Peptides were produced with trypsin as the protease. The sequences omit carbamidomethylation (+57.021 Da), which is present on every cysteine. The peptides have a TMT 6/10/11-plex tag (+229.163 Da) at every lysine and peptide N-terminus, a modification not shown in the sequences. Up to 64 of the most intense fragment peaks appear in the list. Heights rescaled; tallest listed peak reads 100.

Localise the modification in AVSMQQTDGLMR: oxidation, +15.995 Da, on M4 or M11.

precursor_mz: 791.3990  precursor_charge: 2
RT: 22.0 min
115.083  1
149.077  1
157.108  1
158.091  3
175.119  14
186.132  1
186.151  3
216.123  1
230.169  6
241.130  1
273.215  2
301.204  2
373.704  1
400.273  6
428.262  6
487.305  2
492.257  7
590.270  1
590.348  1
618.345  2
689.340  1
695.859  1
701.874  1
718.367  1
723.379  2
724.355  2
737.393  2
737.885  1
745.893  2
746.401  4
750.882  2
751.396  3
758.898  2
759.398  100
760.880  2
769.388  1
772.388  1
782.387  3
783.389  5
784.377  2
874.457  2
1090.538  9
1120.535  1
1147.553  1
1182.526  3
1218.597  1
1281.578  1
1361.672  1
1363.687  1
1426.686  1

Modified at M11: AVSMQQTDGLM[+15.9949]R. Localization to M11 is in line with y4 at 492.257, b5 at 746.401 and b8 at 1090.538; localization to M4 is not.

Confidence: 99%
Peak assignments: 759.398 p-CH4SO²⁺ | 175.119 y1 | 1090.538 b8 | 492.257 y4 | 230.169 whole tag | 428.262 y4-CH4SO | 400.273 b2 | 746.401 b5 | 158.091 y1-NH3 | 1182.526 y10 | 782.387 p-H2O²⁺ | 618.345 b4 | 487.305 b3 | 301.204 b1 | 874.457 b6 | 273.215 a1 | 157.108 y1-H2O | 1147.553 b9 | 590.348 a4 | 1281.578 y11 | 772.388 y7-CH4SO